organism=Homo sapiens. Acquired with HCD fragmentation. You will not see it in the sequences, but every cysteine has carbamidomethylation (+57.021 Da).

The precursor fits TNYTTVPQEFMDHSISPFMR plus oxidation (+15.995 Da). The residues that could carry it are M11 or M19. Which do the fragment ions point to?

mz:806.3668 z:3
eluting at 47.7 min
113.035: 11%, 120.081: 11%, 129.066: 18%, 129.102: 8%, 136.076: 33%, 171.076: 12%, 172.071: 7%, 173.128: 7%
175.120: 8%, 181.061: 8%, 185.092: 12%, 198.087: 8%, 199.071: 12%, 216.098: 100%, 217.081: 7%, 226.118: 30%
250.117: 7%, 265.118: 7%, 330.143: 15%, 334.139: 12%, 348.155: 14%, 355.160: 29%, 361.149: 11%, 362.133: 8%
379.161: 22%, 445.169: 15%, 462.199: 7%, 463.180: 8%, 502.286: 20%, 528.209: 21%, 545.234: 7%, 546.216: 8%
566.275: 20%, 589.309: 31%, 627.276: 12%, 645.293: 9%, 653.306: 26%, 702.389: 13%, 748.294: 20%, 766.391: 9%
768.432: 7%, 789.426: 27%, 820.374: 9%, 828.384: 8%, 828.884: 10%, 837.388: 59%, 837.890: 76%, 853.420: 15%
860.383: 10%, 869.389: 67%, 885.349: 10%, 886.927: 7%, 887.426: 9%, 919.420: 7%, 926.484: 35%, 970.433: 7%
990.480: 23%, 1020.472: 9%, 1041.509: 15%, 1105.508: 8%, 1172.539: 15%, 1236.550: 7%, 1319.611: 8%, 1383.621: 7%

Judged by y4 at 566.275, y5 at 653.306 and y8 at 990.480, the fit is to M19 and not to M11. Localized to M19: TNYTTVPQEFMDHSISPFM(ox)R.

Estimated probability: 99%
Assignments:
  175.120 y1
  566.275 y4
  653.306 y5
  766.391 y6
  853.420 y7
  990.480 y8
  1105.508 y9
  1236.550 y10
  1383.621 y11
  869.389 y14++
  216.098 b2
  379.161 b3
  589.309 y5-CH4SO
  702.389 y6-CH4SO
  789.426 y7-CH4SO
  926.484 y8-CH4SO
  1041.509 y9-CH4SO
  1319.611 y11-CH4SO
  837.388 y14-CH4SO++
  860.383 y14-H2O++
  198.087 b2-H2O
  199.071 b2-NH3
  361.149 b3-H2O
  362.133 b3-NH3
  462.199 b4-H2O
  463.180 b4-NH3
  887.426 b8-H2O
  355.160 internal PQE
  748.294 internal PQEFMD
  120.081 immonium F
  136.076 immonium Y
  837.890 y14-CH4SO++ iso1